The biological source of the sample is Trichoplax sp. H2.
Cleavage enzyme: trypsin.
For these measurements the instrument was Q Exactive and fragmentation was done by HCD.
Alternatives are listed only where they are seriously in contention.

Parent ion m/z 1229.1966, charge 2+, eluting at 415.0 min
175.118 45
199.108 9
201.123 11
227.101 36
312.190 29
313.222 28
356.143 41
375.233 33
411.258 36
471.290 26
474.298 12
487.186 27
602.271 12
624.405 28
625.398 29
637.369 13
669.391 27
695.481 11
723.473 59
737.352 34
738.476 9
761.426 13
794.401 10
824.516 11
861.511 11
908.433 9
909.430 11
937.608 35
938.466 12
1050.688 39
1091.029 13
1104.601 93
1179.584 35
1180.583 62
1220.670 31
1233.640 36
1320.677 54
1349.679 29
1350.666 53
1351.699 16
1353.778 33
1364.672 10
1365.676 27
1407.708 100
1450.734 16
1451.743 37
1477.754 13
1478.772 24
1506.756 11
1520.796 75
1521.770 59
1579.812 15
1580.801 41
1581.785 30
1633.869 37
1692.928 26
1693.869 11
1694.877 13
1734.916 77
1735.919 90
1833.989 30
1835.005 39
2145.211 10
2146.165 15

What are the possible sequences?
{"KLAPTLVTLLSSEPEIQYVSLR": "near certain, 99%"}

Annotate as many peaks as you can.
y1: 175.118
y3: 375.233
y4: 474.298
y5: 637.369
y9: 1104.601
y10: 1233.640
y11: 1320.677
y12: 1407.708
y13: 1520.796
y14: 1633.869
y15: 1734.916
y16: 1833.989
b3: 313.222
b6: 624.405
b7: 723.473
b8: 824.516
b9: 937.608
b10: 1050.688
b13: 1353.778
a7: 695.481
p-NH3 2+: 1220.670
PT internal: 199.108
VT internal: 201.123
EP internal: 227.101
PTL internal: 312.190
EPE internal: 356.143
PTLV internal: 411.258
y15 iso1: 1735.919
y16 iso1: 1835.005

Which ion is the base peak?
It is y12 at m/z 1407.708: the last 12 residues (SSEPEIQYVSLR), charge 1+.

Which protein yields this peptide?
AP complex subunit beta (TRIADDRAFT_57237, B3RYW3, Trichoplax adhaerens), residues 280 to 301.

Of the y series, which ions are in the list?
y1, y3, y4, y5, y9, y10, y11, y12, y13, y14, y15 and y16.

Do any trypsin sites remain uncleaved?
Number missed: 1, directly after K1.